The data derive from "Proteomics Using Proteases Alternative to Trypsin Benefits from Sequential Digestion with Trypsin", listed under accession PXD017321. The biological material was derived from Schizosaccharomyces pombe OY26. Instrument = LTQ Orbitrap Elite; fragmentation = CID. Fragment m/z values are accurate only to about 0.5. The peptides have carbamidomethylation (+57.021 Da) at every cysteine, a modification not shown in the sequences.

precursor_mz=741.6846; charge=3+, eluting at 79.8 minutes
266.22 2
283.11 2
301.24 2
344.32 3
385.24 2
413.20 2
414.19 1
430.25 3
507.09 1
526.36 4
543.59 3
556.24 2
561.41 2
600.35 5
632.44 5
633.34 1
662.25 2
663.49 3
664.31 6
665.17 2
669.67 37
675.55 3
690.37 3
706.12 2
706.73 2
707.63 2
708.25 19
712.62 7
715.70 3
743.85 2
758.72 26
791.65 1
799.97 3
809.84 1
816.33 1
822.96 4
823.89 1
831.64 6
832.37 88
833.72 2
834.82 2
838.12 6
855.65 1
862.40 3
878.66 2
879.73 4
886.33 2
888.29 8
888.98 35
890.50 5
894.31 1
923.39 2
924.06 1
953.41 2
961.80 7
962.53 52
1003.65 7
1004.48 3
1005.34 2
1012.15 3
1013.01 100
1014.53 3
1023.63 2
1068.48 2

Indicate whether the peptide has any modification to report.
No, none to report.

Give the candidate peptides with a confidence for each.
AQTFLFTSESVGEGHPDKIC, 0.99

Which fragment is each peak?
- 632.44: y5
- 385.24: y6(2+) +H
- 664.31: y12(2+)
- 758.72: y14(2+) +TS
- 832.37: y15(2+) +F
- 301.24: b3 +AQT
- 283.11: b3-H2O
- 430.25: b4-H2O
- 708.25: b6 or y13(2+)
- 633.34: y5 isotope

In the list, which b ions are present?
b3.

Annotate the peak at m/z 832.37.
m/z 832.37, ion y15(2+), the last 15 residues (FTSESVGEGHPDKIC), charge 2+.

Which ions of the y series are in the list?
y5, y6, y12, y14 and y15.

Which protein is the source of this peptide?
S-adenosylmethionine synthase (sam1, O60198), residues 2 to 21.